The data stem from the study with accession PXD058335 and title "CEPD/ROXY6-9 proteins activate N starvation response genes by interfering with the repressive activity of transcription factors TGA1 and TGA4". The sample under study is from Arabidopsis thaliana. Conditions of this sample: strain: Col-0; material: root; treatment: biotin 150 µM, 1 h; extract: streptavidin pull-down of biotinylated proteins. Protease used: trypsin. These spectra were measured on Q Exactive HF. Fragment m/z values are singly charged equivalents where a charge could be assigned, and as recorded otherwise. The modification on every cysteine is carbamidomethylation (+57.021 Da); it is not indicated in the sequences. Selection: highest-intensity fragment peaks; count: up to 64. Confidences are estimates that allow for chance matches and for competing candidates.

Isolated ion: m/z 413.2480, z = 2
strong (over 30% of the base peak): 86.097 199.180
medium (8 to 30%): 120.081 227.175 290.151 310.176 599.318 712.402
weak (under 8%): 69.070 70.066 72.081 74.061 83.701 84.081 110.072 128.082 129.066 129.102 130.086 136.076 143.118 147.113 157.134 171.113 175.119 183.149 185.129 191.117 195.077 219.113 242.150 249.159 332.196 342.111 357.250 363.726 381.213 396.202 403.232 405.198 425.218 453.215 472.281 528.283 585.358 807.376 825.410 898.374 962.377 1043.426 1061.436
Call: ILAFAYK (about even, 50%); LLAFAYK (about even, 50%)
I/L variants: identical fragment masses.
Measured neutral mass: 824.481 Da
Assignments for the leading candidate: y1 147.113, y2 310.176, y3 381.213, y4 528.283, y5 599.318, y6 712.402, b2 227.175, y1-H2O 129.102, y1-NH3 130.086, a2 199.180, internal LA-CO 157.134, internal LA 185.129, internal AF-CO 191.117, internal AF 219.113, internal AFA 290.151, internal LAF 332.196, internal LAFA 403.232, internal AFAY 453.215, Imm-K-NH3 84.081, Imm-L/I 86.097, Imm-F 120.081, Imm-Y 136.076